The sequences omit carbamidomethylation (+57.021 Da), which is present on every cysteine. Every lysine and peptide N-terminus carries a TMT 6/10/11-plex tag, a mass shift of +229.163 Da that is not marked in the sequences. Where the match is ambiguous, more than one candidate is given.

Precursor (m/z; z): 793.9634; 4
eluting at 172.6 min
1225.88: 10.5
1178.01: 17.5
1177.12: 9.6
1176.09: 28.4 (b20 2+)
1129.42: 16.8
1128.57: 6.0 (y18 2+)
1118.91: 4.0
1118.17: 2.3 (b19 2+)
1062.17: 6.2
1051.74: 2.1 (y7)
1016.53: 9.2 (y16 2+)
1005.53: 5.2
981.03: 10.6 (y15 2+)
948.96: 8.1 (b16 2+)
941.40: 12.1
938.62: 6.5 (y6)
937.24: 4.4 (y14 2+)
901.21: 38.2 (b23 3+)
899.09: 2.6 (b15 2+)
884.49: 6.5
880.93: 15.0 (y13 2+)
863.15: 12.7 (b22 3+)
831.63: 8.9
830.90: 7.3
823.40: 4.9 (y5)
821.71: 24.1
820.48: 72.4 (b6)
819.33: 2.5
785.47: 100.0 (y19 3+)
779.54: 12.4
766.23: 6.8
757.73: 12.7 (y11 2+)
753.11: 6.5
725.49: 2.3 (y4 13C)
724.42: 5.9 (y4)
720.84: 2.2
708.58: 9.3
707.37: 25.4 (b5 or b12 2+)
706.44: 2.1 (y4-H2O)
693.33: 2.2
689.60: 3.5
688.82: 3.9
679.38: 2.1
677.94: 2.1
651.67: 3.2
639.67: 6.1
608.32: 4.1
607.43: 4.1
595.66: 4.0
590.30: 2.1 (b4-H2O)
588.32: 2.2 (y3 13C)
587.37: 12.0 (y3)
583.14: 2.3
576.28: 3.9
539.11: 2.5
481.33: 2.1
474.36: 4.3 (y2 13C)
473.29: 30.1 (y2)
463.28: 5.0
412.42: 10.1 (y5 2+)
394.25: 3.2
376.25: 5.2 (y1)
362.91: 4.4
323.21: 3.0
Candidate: GYGTVIPPQASLVFHVLLIDVHNPK
Estimated confidence: 0.99
Mods: only the fixed ones | Monoisotopic mass: 3171.8214 Da | Mass error: +1.0 ppm | Matched intensity: 66% | Organism: Homo sapiens

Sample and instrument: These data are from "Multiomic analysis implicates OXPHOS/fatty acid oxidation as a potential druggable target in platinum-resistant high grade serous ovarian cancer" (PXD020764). The biological material was derived from Homo sapiens. Recorded for this sample: material: cells; health: high grade serous ovarian cancer; extract: acetyl-lysine peptide enrichment (acetylome); multiplexed conditions: cell line pairs (platinum-sensitive and resistant), carboplatin 8 h, 24 h or vehicle, plus bridge channel. Proteins were cut into peptides with trypsin. Mass spectrometer Orbitrap Fusion, fragmentation CID. Expect fragment mass errors of up to 0.5 m/z.